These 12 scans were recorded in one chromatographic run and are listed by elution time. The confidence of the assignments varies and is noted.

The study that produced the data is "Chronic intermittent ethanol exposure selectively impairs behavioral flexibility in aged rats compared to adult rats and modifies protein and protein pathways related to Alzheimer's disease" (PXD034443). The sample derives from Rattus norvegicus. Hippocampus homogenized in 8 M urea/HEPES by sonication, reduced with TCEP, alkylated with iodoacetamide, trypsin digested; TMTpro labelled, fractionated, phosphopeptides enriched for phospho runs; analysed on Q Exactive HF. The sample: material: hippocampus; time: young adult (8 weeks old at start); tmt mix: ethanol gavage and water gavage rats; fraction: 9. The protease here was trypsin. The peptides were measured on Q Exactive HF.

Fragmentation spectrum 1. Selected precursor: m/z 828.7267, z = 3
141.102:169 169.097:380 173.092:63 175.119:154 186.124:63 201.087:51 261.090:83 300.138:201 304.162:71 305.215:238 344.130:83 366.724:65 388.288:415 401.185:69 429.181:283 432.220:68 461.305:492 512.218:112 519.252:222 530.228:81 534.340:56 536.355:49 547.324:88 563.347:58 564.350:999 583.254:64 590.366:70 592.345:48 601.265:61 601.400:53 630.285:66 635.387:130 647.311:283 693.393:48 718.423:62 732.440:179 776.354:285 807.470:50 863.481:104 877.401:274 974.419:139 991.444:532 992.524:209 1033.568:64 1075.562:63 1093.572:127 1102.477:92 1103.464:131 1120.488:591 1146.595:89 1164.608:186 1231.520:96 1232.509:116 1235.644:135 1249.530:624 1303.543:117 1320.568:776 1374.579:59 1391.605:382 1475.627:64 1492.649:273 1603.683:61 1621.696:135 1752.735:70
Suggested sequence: MK[TMTpro]PAMETAAEENTEQSQER
Chance of being right: 0.95
Next best: none close
Error: -0.4 ppm; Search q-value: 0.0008; Neutral mass: 2483.158 Da; Order not fixed by the main ion series: M1-K2, P3-A4
Ion assignments: int. PA-CO 141.102, int. PA 169.097, int. TA 173.092, y1 175.119, int. AE 201.087, int. ME 261.090, int. PAM 300.138, y2 304.162, tag ion 305.215, b4(2+) 366.724, int. PAME 429.181, y3 432.220, y4 519.252, int. PAMET 530.228, a2 536.355, b2-NH3 547.324, b2 564.350, int. PAMETA 601.265, int. K[TMTpro]PA 601.400, y5-NH3 630.285, y5 647.311, b4 732.440, y6 776.354, b5 863.481, y7 877.401, y8-NH3 974.419, y8 991.444, b6 992.524, b7-H2O 1075.562, b7 1093.572, y9-H2O 1102.477, y9-NH3 1103.464, y9 1120.488, b8-H2O 1146.595, b8 1164.608, y10-H2O 1231.520, y10-NH3 1232.509, b9 1235.644, y10 1249.530, y11-NH3 1303.543, y11 1320.568, y12-NH3 1374.579, y12 1391.605, y13-NH3 1475.627, y13 1492.649, y14-H2O 1603.683, y14 1621.696, y15 1752.735

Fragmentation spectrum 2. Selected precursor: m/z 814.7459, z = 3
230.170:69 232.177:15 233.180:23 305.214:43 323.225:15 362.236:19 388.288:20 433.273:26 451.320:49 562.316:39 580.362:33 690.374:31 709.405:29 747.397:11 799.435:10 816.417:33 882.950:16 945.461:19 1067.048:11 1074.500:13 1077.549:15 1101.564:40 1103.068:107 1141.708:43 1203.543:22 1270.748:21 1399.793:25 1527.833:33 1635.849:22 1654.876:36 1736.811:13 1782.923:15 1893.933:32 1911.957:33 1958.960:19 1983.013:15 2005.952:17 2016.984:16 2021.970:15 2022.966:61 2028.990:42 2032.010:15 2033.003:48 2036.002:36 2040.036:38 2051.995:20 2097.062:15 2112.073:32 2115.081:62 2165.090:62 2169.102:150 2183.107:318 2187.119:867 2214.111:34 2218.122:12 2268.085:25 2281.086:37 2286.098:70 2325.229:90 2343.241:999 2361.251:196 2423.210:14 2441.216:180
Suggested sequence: [TMTpro]-GAEQGS[Phospho]EEEK[TMTpro]EEK[TMTpro]
Chance of being right: 0.90
Next best: none close
Error: +0.6 ppm; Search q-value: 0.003; Neutral mass: 2441.216 Da; Order not fixed by the main ion series: S6-E7
Ion assignments: tag ion 305.214, b1 362.236, b2 433.273, y1 451.320, b3 562.316, y2 580.362, b4 690.374, y3 709.405, b5 747.397, y8-H3PO4(2+) 799.435, b6-H3PO4 816.417, b11-H3PO4(2+) 882.950, b7-H3PO4 945.461, b8-H3PO4 1074.500, y4 1141.708, b9-H3PO4 1203.543, y5 1270.748, y6 1399.793, b10-H3PO4 1635.849, y9-H3PO4 1654.876, y10-H3PO4 1782.923, b12-H3PO4 1893.933, y12-H3PO4 1983.013

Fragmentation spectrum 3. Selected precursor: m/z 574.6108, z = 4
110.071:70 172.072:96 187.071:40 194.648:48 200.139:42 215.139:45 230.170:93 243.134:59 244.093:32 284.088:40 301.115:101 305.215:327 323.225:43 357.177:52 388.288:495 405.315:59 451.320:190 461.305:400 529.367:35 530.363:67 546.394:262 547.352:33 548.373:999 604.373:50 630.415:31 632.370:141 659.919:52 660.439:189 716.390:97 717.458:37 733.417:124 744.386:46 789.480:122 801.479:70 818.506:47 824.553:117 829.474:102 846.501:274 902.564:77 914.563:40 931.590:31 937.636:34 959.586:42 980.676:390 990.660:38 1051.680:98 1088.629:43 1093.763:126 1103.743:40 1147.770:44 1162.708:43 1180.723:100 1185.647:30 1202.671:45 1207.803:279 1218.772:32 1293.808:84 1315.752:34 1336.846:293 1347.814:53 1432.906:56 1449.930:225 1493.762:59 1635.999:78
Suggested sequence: LK[TMTpro]NGELENIK[TMTpro]PK[TMTpro]
Chance of being right: 0.99
Next best: none close
Error: -0.1 ppm; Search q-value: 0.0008; Protein: Platelet-activating factor acetylhydrolase IB subunit alpha2 (Pafah1b2, O35264); Neutral mass: 2294.414 Da; Order not fixed by the main ion series: L1-K2
Ion assignments: int. NG 172.072, int. GE 187.071, int. EL-CO 215.139, int. EL 243.134, int. EN 244.093, int. NGE 301.115, tag ion 305.215, int. LEN 357.177, y1 451.320, b2-NH3 529.367, y2-H2O 530.363, b2 546.394, int. K[TMTpro]N 547.352, y2 548.373, int. K[TMTpro]NG 604.373, y6-H2O(2+) 659.919, b3 660.439, b4 717.458, int. K[TMTpro]NGE 733.417, int. ENIK[TMTpro] 789.480, y9(2+) 818.506, b5-NH3 829.474, b5 846.501, a6 931.590, b6 959.586, y3 980.676, b7 1088.629, y4 1093.763, b8-NH3 1185.647, b8 1202.671, y5 1207.803, b9 1315.752, y6 1336.846, y7-NH3 1432.906, y7 1449.930, y9 1635.999

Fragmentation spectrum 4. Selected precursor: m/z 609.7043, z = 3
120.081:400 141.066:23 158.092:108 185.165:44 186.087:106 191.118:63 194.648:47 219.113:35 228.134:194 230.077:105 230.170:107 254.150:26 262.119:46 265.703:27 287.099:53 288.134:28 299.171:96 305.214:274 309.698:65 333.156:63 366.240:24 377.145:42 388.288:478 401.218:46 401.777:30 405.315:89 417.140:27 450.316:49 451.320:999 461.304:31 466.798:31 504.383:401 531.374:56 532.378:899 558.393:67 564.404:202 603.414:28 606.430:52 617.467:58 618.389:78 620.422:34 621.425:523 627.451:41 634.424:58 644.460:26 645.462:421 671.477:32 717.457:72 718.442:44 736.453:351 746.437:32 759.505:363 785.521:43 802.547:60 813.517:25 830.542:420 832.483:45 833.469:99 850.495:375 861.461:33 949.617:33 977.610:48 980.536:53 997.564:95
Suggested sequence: K[TMTpro]VINAFNDGLK[TMTpro]
Chance of being right: 0.95
Next best: none close
Error: -0.0 ppm; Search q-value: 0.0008; Neutral mass: 1826.091 Da; Order not fixed by the main ion series: K1-V2
Ion assignments: imm F 120.081, int. NA-CO 158.092, int. NA 186.087, int. AF-CO 191.118, int. AF 219.113, int. IN 228.134, int. ND 230.077, int. FN 262.119, int. NDG 287.099, int. INA 299.171, tag ion 305.214, int. NAF 333.156, int. FND 377.145, a1 405.315, y1 451.320, a2 504.383, b2 532.378, y2 564.404, y3-H2O 603.414, a3 617.467, y3 621.425, b3-H2O 627.451, b3 645.462, y4-H2O 718.442, y4 736.453, b4 759.505, a5 802.547, b5-NH3 813.517, b5 830.542, y5-H2O 832.483, y5-NH3 833.469, y5 850.495, a6 949.617, b6 977.610, y6-NH3 980.536, y6 997.564

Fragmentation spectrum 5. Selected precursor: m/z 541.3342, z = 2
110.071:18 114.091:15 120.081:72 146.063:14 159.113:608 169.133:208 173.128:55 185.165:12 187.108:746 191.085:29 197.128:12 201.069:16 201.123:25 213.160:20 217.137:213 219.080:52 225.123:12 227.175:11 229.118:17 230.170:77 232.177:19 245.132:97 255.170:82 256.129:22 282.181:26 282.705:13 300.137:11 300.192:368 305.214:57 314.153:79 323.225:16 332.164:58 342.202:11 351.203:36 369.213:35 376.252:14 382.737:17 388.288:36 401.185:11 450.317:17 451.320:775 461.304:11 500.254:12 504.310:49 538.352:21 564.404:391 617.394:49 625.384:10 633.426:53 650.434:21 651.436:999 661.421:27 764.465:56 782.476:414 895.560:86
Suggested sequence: SVLMSLK[TMTpro]
Chance of being right: 0.98
Next best: none close
Error: +0.1 ppm; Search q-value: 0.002; Protein: Clathrin light chain B (Cltb, P08082); Neutral mass: 1080.654 Da; Order not fixed by the main ion series: S1-V2
Ion assignments: a2 159.113, int. SL-CO 173.128, int. VL-CO 185.165, b2 187.108, int. MS-CO 191.085, int. MS-H2O 201.069, int. SL 201.123, int. VL 213.160, int. LM-CO 217.137, int. MS 219.080, int. LM 245.132, b3-H2O 282.181, b3 300.192, tag ion 305.214, int. LMS-H2O 314.153, int. LMS 332.164, y4-H2O(2+) 382.737, y1 451.320, b5-H2O 500.254, y2 564.404, y3-H2O 633.426, y3 651.436, y4-H2O 764.465, y4 782.476, y5 895.560

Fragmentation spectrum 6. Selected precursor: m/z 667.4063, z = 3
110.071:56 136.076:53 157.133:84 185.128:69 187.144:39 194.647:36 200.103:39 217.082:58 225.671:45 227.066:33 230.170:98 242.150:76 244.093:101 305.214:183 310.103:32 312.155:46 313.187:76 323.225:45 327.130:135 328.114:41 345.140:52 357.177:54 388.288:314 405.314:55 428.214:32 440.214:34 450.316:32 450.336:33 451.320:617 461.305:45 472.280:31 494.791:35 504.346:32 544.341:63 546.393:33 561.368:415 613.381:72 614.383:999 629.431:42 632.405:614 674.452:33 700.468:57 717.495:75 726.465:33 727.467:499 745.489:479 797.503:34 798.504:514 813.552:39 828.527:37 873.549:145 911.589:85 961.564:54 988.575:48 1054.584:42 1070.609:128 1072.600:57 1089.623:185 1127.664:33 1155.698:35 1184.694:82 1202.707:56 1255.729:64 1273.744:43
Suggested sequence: K[TMTpro]QALQDTLALYK[TMTpro]
Chance of being right: 0.99
Next best: none close
Error: +0.4 ppm; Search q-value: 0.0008; Protein: Spectrin beta chain (Sptbn1, A6JQC5); Neutral mass: 1999.197 Da; Order not fixed by the main ion series: K1-Q2
Ion assignments: imm Y 136.076, int. AL-CO 157.133, int. AL 185.128, int. QA 200.103, int. DT 217.082, int. LQ 242.150, int. QD 244.093, tag ion 305.214, int. QAL 313.187, int. QDT-H2O 327.130, int. QDT 345.140, int. LQD 357.177, a1 405.314, int. ALQD 428.214, y1 451.320, b6(2+) 494.791, b2-NH3 544.341, b2 561.368, y2 614.383, b3 632.405, a4 717.495, y3 727.467, b4 745.489, y4 798.504, b5 873.549, y5 911.589, b6 988.575, b7-NH3 1072.600, b7 1089.623, y7 1127.664, b8-H2O 1184.694, b8 1202.707, y8 1255.729, b9 1273.744

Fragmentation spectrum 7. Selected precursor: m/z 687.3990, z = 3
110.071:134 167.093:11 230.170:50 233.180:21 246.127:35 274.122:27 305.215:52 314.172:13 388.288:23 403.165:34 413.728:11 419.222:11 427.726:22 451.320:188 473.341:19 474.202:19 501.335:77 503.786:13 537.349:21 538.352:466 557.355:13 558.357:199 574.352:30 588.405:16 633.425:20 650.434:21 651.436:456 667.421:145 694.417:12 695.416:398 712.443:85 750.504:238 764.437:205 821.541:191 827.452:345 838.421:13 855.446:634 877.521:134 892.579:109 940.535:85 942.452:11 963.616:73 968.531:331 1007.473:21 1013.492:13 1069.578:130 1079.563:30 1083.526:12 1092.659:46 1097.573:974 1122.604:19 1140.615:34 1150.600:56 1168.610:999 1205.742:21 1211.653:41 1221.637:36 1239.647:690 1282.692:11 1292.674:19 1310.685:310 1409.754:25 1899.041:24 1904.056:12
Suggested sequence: [TMTpro]-PVGHC[Carbamidomethyl]LEAAAVLSK[TMTpro]
Chance of being right: 0.99
Next best: none close
Error: +0.3 ppm; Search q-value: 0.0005; Protein: Pyruvate dehydrogenase E1 component subunit beta, mitochondrial (Pdhb, P49432); Neutral mass: 2059.175 Da; Order not fixed by the main ion series: P1-V2
Ion assignments: imm H 110.071, int. C[Carbamidomethyl]L-CO 246.127, int. C[Carbamidomethyl]L 274.122, tag ion 305.215, int. LEA 314.172, int. C[Carbamidomethyl]LE 403.165, b5-H2O(2+) 419.222, y1 451.320, a2 473.341, int. C[Carbamidomethyl]LEA 474.202, b2 501.335, y2 538.352, b3 558.357, y3-H2O 633.425, y3 651.436, a4 667.421, b4 695.416, y4 750.504, y5 821.541, a5 827.452, b5 855.446, y6 892.579, a6 940.535, y7 963.616, b6 968.531, a7 1069.578, b7-H2O 1079.563, y8 1092.659, b7 1097.573, a8 1140.615, b8-H2O 1150.600, b8 1168.610, y9 1205.742, a9 1211.653, b9-H2O 1221.637, b9 1239.647, a10 1282.692, b10-H2O 1292.674, b10 1310.685, b11 1409.754

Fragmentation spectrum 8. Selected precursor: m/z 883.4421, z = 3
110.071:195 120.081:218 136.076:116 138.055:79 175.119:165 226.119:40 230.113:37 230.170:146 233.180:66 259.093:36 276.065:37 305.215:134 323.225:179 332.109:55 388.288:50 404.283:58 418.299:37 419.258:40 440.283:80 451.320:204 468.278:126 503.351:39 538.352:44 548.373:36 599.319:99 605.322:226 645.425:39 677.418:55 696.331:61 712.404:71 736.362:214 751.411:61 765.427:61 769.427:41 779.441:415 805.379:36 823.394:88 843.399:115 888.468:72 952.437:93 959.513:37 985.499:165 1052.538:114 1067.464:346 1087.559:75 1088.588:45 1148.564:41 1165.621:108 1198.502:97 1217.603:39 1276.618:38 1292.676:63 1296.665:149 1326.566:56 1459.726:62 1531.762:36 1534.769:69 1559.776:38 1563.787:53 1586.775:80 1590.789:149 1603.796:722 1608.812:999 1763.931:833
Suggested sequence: [TMTpro]-GSSC[Carbamidomethyl]FPVDTTGFSLHSAIYAAR
Chance of being right: 0.90
Next best: none close
Error: +0.7 ppm; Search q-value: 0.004; Protein: Beta-adducin (Add2, Q05764); Neutral mass: 2647.304 Da; Order not fixed by the main ion series: G1-C4, P6-T10, G11-F12, S13-L14, S16-A21
Ion assignments: imm H 110.071, imm F 120.081, imm Y 136.076, y1 175.119, tag ion 305.215, b4 696.331, y7 751.411, b5 843.399, y8 888.468, y10 1088.588, y12 1292.676

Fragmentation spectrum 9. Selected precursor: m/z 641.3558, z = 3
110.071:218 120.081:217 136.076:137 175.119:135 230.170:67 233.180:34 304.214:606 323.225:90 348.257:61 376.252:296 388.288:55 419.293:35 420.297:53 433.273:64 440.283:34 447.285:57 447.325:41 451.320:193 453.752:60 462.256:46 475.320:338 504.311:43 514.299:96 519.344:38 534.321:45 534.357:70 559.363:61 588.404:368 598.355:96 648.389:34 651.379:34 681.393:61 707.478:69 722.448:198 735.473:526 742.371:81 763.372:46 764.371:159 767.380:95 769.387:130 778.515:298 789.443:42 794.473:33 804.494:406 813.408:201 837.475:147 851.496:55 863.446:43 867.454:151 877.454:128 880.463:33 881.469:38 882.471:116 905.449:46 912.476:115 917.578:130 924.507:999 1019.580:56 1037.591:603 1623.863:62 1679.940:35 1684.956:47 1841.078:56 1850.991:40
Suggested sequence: HMVFLGGAVLADIM[Oxidation]K[TMTpro]
Chance of being right: 0.30
Next best: something unlisted (confidence 0.70)
Neutral mass: 1921.046 Da
Ion assignments: imm H 110.071, imm F 120.081, y1 451.320, y2-CH4SO 534.357, y2 598.355, b7 742.371, b8 813.408, b9 912.476

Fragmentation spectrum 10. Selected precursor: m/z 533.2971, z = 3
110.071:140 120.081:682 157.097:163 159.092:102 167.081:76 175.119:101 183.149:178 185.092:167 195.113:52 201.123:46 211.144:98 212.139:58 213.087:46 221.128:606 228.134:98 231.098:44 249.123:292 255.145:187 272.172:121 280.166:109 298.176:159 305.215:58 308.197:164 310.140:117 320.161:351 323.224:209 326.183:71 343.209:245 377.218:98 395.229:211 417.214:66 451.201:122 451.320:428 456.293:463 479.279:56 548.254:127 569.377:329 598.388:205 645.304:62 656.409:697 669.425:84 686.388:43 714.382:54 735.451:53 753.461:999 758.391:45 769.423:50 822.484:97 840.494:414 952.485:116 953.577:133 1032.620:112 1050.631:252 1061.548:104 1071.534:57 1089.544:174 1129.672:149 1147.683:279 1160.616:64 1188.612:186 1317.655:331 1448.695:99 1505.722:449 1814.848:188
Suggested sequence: TFAMPPLSPSLIAPR
Chance of being right: 0.99
Next best: none close
Error: -0.2 ppm; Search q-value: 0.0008; Protein: Intercellular adhesion molecule 5 (Icam5, D4A435); Neutral mass: 1596.869 Da; Order not fixed by the main ion series: T1-F2
Ion assignments: imm F 120.081, int. SP-CO 157.097, int. SP-H2O 167.081, y1 175.119, int. PL-CO 183.149, int. SP 185.092, int. PP 195.113, int. LS 201.123, int. PL 211.144, a2 221.128, b2 249.123, y2-NH3 255.145, y2 272.172, int. PLS-H2O 280.166, int. PLS 298.176, int. PPL 308.197, b3 320.161, y3-NH3 326.183, y3 343.209, int. PPLS 395.229, b4 451.201, y4 456.293, b5 548.254, y5 569.377, b6 645.304, y6 656.409, y7-H2O 735.451, y7 753.461, b7 758.391, y8-H2O 822.484, y8 840.494, y9 953.577, y10-H2O 1032.620, y10 1050.631, y11-H2O 1129.672, y11 1147.683

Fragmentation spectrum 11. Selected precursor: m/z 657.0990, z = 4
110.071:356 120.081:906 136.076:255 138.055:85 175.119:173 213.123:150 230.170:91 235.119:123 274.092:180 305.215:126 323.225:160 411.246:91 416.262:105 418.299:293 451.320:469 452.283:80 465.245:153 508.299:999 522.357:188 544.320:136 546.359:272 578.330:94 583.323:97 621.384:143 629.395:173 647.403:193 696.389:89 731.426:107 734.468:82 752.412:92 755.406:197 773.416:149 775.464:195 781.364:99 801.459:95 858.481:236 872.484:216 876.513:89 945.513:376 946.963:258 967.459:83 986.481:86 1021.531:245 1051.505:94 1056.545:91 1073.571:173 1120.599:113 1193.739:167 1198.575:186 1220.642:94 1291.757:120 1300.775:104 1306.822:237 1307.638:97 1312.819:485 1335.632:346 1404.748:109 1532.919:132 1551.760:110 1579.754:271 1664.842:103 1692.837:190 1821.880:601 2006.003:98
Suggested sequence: [TMTpro]-IQTQMDVVNAFQSGGSIQGALR picked at isotope +1
Chance of being right: 0.98
Next best: none close
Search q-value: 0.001; Neutral mass: 2624.367 Da (M+1 peak); Order not fixed by the main ion series: M5-D6, V8-A10, G15-I17, G19-L21
Ion assignments: imm F 120.081, y1 175.119, tag ion 305.215, y4 416.262, b1 418.299, y5 544.320, b2 546.359, b3-H2O 629.395, b3 647.403, b4 775.464, y8 801.459, y9 858.481, y10 945.513, b6 1021.531, y11-NH3 1056.545, y11 1073.571, b7 1120.599, y12 1220.642, b10 1404.748

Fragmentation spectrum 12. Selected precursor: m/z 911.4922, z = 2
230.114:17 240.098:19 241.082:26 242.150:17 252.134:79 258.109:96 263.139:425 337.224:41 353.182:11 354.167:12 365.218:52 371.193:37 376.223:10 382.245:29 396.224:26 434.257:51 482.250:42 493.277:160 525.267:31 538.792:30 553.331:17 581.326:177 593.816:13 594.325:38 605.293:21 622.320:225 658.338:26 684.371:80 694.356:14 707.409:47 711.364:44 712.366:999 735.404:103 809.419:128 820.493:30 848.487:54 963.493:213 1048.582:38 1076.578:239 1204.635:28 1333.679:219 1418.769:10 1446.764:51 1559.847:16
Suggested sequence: [TMTpro]-EFMPPGLQELIPF
Chance of being right: 0.99
Next best: none close
Error: -0.5 ppm; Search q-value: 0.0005; Protein: Serine--tRNA ligase, cytoplasmic (Sars1, Q6P799); Neutral mass: 1820.970 Da; Peptide ends: one end was not made by the enzyme; Order not fixed by the main ion series: P5-G6, P12-F13
Ion assignments: int. QE-CO 230.114, int. QE-H2O 240.098, int. LQ 242.150, int. PPG 252.134, int. QE 258.109, y2 263.139, int. LQE-H2O 353.182, int. PPGL 365.218, int. LQE 371.193, y3 376.223, int. PGLQ 396.224, b1 434.257, int. PPGLQ 493.277, int. PGLQE 525.267, a2 553.331, b2 581.326, int. PPGLQE 622.320, a3 684.371, b3-H2O 694.356, b3 712.366, b4 809.419, b6 963.493, a7 1048.582, b7 1076.578, b8 1204.635, b9 1333.679, a10 1418.769, b10 1446.764, b11 1559.847